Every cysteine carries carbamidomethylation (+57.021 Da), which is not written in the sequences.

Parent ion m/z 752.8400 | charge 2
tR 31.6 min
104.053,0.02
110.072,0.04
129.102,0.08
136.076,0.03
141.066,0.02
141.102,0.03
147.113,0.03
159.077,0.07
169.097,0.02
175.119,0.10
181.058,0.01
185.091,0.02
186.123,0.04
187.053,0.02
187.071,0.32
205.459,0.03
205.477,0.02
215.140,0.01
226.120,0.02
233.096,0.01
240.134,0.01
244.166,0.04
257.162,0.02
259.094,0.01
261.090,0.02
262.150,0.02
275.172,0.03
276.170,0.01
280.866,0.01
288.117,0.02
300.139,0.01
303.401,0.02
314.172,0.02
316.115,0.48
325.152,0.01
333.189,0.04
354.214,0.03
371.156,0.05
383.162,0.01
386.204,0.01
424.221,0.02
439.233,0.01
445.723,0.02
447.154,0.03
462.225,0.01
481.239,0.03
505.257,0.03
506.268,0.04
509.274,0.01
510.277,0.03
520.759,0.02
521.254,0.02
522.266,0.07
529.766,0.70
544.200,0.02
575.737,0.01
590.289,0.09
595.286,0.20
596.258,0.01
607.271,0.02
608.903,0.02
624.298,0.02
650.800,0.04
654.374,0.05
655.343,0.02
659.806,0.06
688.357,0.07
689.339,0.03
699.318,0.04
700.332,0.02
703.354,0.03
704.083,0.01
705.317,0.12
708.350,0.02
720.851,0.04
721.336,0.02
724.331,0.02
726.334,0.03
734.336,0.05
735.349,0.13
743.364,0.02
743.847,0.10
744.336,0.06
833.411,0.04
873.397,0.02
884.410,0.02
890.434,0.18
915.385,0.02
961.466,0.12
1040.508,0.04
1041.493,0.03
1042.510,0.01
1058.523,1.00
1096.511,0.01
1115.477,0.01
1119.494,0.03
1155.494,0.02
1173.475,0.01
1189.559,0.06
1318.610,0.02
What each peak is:
ion	m/z
y10	1058.523
y10++	529.766
b3	316.115
b2	187.071
y11++	595.286
y8	890.434
y6	705.317
y9	961.466
y1	175.119
y5	590.289
a2	159.077
parent-NH3++	744.336
y12++	659.806
y11	1189.559
y3	333.189
y7	833.411
int GK	186.123
y12-H2O++	650.800
y10-H2O	1040.508
y10-NH3	1041.493
b4	447.154
y9++	481.239
int PAGK	354.214
int PA-CO	141.102
y12	1318.610
b9	915.385
int AGK	257.162
y10-H2O++	520.759
a3	288.117
int PA	169.097
y13++	724.331
int EM	261.090
y10-NH3++	521.254
y2	262.150
int PAG	226.120
y8-NH3	873.397
imm M	104.053
b5	544.200
y8++	445.723
int EM-CO	233.096
int MPA	300.139
y4	462.225
int EE	259.094
First choice: GEEMPAGKDQEASR
ID confidence: 0.99
Calculated mass: 1503.6624 Da
Precursor error: +2.0 ppm
Matched intensity: 72%
Backbone bonds with an ion: 13 of 13
Species: Homo sapiens
Precursor neutral mass: 1503.665 Da

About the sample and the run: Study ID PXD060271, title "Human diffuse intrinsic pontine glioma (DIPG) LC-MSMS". Sampled organism(s): Homo sapiens. Recorded for this sample: material: cells; extract: anti-Flag immunoprecipitation. Protein digestion was performed with trypsin. The mass spectrometer used was Q Exactive HF, with HCD as the fragmentation method.